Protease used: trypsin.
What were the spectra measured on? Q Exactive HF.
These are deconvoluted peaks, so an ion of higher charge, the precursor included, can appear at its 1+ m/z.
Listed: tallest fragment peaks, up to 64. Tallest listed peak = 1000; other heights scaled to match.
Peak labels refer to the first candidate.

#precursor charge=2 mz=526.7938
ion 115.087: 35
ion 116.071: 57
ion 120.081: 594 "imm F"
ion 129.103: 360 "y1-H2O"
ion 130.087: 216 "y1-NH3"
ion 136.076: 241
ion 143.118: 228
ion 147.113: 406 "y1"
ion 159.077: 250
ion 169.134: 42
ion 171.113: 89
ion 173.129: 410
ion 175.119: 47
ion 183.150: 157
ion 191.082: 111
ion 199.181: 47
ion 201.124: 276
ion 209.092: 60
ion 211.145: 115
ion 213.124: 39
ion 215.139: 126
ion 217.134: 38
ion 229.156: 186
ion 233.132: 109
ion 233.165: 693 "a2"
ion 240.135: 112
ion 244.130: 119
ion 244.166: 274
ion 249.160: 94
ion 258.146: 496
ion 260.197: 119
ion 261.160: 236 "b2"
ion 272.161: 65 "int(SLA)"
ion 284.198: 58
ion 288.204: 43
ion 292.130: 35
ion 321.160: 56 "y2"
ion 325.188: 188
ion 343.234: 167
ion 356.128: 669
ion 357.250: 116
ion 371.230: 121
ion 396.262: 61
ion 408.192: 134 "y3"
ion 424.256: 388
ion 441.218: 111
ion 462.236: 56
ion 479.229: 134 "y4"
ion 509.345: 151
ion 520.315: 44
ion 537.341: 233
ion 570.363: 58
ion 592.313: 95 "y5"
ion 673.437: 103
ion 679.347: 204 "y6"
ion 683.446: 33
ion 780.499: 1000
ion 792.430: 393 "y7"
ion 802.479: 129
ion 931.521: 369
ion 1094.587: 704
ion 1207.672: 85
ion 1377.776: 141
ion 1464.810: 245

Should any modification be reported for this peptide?
Yes, propionamide on C8.

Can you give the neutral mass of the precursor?
Applying (m/z − 1.00728) × 2 yields 1051.573 Da.

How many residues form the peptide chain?
Number of residues: 9.

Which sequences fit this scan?
FILSLASC(pam)K
Estimated confidence: strong, 90%

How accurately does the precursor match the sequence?
From the calculated m/z, 526.7941, an error of -0.5 ppm follows.

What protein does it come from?
RNA cytidine acetyltransferase (Nat10, Q8K224), residues 187 to 195.